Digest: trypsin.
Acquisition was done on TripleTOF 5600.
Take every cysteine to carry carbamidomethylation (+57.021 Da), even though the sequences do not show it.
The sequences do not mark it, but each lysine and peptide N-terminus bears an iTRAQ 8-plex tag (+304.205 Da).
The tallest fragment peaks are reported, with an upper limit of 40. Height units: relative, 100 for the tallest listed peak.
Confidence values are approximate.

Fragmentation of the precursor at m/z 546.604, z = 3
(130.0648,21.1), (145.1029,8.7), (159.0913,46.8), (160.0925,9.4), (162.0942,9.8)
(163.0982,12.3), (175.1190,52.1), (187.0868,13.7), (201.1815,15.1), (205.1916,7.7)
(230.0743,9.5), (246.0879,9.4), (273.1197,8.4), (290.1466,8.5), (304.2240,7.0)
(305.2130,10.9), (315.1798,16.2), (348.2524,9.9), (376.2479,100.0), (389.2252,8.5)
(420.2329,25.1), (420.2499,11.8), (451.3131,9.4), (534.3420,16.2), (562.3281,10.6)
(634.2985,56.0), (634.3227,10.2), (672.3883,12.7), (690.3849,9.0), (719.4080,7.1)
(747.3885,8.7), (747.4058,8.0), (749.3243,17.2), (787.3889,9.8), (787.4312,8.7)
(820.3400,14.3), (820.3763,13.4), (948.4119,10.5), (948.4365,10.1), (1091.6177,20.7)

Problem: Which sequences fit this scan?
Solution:
  AWQGAADGGMVDR	99%

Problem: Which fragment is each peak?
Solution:
b1: 376.2479
y6: 634.2985
y1: 175.1190
imm(W): 159.0913
y7: 749.3243
a2: 534.3420
y8: 820.3763
b3-H2O: 672.3883
cleaved tag: 305.2130
b2: 562.3281
y10: 948.4119
a1: 348.2524
imm(W) isotope: 160.0925
b3: 690.3849
y2: 290.1466
y2-NH3: 273.1197
b4: 747.4058

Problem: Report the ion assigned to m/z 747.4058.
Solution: m/z 747.4058 is identified as b4, representing the first 4 residues (AWQG), charge 1+.

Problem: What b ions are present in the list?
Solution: b1, b2, b3 and b4.

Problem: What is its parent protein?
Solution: Scaffold attachment factor B (SAFB, A0ABI7ZQH9), residues 970 to 982.